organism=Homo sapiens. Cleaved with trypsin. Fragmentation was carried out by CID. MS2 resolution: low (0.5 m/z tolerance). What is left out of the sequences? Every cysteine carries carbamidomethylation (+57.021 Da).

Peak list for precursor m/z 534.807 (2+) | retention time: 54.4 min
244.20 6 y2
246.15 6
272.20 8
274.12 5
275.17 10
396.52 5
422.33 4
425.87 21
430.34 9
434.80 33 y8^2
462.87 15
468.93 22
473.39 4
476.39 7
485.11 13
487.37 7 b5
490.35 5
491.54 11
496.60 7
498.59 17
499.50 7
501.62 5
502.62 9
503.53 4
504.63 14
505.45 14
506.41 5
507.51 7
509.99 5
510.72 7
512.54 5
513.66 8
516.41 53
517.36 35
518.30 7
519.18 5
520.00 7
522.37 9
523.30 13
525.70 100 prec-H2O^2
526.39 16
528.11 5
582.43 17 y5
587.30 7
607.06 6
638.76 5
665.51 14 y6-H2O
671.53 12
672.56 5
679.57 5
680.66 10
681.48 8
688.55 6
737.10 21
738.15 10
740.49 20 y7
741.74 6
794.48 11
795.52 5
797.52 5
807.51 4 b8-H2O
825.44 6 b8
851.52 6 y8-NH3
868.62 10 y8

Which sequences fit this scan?
  VTQGTPQLPK | very high, 98%

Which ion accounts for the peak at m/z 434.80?
m/z 434.80 represents y8^2, namely the last 8 residues (QGTPQLPK), charge 2+.